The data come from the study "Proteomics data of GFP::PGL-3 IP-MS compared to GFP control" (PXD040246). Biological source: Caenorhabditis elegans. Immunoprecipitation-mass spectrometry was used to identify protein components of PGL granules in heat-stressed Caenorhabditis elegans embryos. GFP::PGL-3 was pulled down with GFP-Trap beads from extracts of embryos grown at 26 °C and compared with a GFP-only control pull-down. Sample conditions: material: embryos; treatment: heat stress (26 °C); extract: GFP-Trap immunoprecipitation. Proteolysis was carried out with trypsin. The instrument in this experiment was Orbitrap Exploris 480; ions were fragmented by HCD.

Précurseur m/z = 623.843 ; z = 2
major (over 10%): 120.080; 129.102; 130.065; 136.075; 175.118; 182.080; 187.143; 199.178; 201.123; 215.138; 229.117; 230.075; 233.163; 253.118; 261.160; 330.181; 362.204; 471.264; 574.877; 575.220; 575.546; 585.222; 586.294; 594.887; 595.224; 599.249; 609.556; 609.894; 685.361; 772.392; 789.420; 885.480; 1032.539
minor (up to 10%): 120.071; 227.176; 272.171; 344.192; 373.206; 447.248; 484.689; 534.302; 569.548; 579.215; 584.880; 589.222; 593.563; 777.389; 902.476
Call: TLFLSVDPAQR
Certainty: very strong, 99%
Mods: none
Molecular formula: C56H91N15O17
Theoretical neutral mass: 1245.6717 Da
Explained intensity: 61%
Bond coverage: 7 of 10
From protein: Prostaglandin reductase 2 (CELE_M106.3, Q0G840)
Taxon: Caenorhabditis elegans
Neutral mass: 1245.671 Da
Peak labels: 175.118 -> y(1) | 471.264 -> y(4) | 586.294 -> y(5) | 685.361 -> y(6) | 772.392 -> y(7) | 885.480 -> y(8) | 1032.539 -> y(9) | 215.138 -> b(2) | 362.204 -> b(3) | 344.192 -> b(3)-H2O | 187.143 -> a(2) | 201.123 -> internal-LS | 233.163 -> internal-LF-CO | 261.160 -> internal-LF | 120.080 -> imm(F)